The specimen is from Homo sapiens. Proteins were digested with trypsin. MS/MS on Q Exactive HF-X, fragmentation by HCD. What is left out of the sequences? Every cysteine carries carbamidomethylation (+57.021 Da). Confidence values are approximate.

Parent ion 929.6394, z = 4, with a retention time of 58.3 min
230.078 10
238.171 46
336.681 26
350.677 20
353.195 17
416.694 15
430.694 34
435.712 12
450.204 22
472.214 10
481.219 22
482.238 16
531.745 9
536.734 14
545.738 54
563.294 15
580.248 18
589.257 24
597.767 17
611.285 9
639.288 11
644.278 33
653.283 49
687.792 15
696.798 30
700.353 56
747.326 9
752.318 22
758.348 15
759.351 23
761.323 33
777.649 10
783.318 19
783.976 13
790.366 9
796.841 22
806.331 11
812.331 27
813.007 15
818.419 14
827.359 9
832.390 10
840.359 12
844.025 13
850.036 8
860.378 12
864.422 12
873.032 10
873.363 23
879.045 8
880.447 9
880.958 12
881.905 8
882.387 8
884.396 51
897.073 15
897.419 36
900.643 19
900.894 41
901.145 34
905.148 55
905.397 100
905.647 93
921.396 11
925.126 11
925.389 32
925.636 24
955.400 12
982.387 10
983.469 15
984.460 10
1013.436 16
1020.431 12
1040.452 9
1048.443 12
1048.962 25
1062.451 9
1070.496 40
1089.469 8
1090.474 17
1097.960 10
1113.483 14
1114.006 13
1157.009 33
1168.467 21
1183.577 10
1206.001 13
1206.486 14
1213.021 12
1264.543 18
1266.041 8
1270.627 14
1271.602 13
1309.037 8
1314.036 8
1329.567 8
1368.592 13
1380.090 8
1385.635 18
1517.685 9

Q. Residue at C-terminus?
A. Lysine, symbol K.

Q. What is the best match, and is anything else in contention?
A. GDR[Label:13C(6)]DLHCTESQSEASTEEGHDSLSVGS[Phospho]FEEDSK[Label:2H(4)] (secure, 99%)

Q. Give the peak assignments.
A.
238.171 y2
353.195 y3
482.238 y4
611.285 y5
758.348 y6
982.387 y8
1168.467 y10
1368.592 y12
1062.451 y19++
1097.960 y20++
1206.001 y22++
450.204 b4
563.294 b5
700.353 b6
350.677 b6++
860.378 b7
430.694 b7++
481.219 b8++
1090.474 b9
545.738 b9++
589.257 b10++
653.283 b11++
696.798 b12++
761.323 b13++
796.841 b14++
840.359 b15++
955.400 b17++
1048.443 b19++
783.318 b21+++
812.331 b22+++
850.036 b23+++
879.045 b24+++
827.359 y7-H3PO4
884.396 y8-H3PO4
983.469 y9-H3PO4
1070.496 y10-H3PO4
1183.577 y11-H3PO4
1264.543 y11-NH3
1270.627 y12-H3PO4
1385.635 y13-H3PO4
790.366 y15-H3PO4++
1013.436 y19-H3PO4++
1048.962 y20-H3PO4++
1113.483 y21-H3PO4++
1157.009 y22-H3PO4++
472.214 b8-H2O++
536.734 b9-H2O++
580.248 b10-H2O++
644.278 b11-H2O++
687.792 b12-H2O++
752.318 b13-H2O++
1266.041 b23-NH3++
1309.037 b24-H2O++
832.390 a7
905.148 parent-H3PO4++++
925.126 parent-H2O++++
925.389 parent-NH3++++
905.397 parent-H3PO4++++ isotope
905.647 parent-H3PO4++++ 2nd isotope
925.636 parent-NH3++++ isotope

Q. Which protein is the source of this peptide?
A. E3 ubiquitin-protein ligase HECTD1 (HECTD1, Q9ULT8), residues 2292 to 2324.